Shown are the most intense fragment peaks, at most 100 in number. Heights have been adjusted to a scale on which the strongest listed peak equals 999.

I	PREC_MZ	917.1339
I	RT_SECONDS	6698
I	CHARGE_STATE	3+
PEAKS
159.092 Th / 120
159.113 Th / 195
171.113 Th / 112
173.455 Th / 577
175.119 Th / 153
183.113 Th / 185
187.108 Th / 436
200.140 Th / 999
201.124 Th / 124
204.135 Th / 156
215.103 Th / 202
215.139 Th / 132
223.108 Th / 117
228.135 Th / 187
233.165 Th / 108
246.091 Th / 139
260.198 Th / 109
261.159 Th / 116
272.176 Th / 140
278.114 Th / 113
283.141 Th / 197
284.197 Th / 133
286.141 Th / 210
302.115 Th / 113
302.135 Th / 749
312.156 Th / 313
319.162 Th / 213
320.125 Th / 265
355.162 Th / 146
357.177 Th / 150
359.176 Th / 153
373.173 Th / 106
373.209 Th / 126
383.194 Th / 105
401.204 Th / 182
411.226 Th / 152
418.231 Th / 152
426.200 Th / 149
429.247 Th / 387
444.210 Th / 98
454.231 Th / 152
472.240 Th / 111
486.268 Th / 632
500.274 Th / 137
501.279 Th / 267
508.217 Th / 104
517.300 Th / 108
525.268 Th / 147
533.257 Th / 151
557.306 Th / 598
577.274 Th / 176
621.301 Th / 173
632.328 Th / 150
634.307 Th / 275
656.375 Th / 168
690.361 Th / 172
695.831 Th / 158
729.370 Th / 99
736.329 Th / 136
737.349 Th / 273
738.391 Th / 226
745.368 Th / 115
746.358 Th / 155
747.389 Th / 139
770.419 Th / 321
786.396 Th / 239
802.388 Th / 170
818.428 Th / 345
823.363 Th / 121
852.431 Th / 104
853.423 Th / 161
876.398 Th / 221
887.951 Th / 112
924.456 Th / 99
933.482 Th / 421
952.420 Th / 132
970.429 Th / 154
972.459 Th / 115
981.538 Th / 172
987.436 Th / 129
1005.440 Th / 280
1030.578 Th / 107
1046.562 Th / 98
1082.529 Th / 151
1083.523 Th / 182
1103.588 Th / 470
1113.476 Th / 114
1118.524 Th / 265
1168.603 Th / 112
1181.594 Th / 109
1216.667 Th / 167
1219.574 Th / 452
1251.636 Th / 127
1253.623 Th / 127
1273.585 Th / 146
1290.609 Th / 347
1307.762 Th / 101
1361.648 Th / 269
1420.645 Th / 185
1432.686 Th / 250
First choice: YSSLPSGHELN(deam)SFILGLYNVAGPGQK [good, 85%] / something unlisted [speculative, 15%]
Neutral mass: 2748.380 Da
Marked peaks: 223.108 = a2, 320.125 = b3-H2O, 429.247 = y4, 486.268 = y5, 557.306 = y6, 656.375 = y7, 770.419 = y8, 933.482 = y9, 1046.562 = y10, 1103.588 = y11, 1216.667 = y12, 1273.585 = b12, 1420.645 = b13

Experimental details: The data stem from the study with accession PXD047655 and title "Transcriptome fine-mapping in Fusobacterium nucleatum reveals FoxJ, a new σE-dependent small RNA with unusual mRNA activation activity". Organism: Fusobacterium nucleatum subsp. nucleatum ATCC 23726. The sample: strain: ATCC 23726; material: cells; genome: NZ_CP028109.1. The peptides come from proteins digested with trypsin. Acquired on Orbitrap Fusion with HCD.